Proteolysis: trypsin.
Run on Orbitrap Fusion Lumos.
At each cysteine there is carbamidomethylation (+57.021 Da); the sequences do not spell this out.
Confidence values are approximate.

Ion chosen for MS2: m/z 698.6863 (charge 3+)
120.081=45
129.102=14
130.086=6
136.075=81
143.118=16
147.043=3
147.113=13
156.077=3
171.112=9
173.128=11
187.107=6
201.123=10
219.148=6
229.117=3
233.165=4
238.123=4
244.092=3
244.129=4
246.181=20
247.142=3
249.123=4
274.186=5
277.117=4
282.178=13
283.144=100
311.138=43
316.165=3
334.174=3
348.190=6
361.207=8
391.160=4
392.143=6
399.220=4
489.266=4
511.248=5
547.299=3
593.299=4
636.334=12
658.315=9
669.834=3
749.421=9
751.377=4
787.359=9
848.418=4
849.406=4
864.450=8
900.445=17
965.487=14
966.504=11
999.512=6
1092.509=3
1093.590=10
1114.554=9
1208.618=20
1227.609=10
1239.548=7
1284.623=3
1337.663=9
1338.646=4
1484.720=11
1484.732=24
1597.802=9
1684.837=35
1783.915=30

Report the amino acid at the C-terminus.
K, lysine.

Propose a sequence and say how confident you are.
YFVSLFEDKTDLFQDVK
Estimated probability: 0.99

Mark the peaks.
y1 (147.11), y2 (246.18), y3 (361.21), y4 (489.27), y5 (636.33), y6 (749.42), y7 (864.45), y8 (965.49), y9 (1093.59), y9++ (547.30), y10 (1208.62), y11 (1337.66), y12 (1484.73), y13 (1597.80), y14 (1684.84), y15 (1783.92), b2 (311.14), y1-H2O (129.10), y1-NH3 (130.09), a2 (283.14), internal SL-CO (173.13), internal VS (187.11), internal SL (201.12), internal FV-CO (219.15), internal DL (229.12), internal QD (244.09), internal DK (244.13), internal FV (247.14), internal FE-CO (249.12), internal FE (277.12), internal FVS-H2O (316.17), internal FVS (334.17), internal SLF (348.19), internal FQD (391.16), internal FED (392.14), immonium F (120.08), immonium Y (136.08)

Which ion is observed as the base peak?
That's a2 at m/z 283.144, in other words the first 2 residues (YF), charge 1+, minus CO.